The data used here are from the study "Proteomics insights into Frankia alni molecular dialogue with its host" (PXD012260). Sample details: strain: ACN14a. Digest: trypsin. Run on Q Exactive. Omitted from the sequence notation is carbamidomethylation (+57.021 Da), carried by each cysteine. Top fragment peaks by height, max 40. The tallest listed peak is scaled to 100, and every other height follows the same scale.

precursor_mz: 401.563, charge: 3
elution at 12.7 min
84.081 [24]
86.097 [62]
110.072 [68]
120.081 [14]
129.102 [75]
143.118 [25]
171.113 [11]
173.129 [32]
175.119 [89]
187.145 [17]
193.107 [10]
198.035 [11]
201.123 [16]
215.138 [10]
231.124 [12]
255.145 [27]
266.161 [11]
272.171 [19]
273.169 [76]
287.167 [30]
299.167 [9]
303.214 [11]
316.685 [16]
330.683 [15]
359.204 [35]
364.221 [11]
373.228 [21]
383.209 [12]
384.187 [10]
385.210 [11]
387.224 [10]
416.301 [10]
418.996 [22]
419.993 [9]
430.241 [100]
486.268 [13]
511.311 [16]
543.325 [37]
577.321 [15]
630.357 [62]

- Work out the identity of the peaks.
  175.12 -> y1 | 272.17 -> y2 | 359.20 -> y3 | 430.24 -> y4 | 543.33 -> y5 | 630.36 -> y6 | 266.16 -> b2 | 287.17 -> b5 2+ | 330.68 -> b6 2+ | 387.22 -> b7 2+ | 255.15 -> y2-NH3 | 385.21 -> b3-H2O | 193.11 -> b3-H2O 2+ | 143.12 -> internal GL-CO | 171.11 -> internal GL | 173.13 -> internal LS-CO | 201.12 -> internal LS | 84.08 -> Imm-K-NH3 | 86.10 -> Imm-L/I | 110.07 -> Imm-H

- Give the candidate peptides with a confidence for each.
  HKHGLSLASPR (prob. 99%)

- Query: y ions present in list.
  y1, y2, y3, y4, y5 and y6.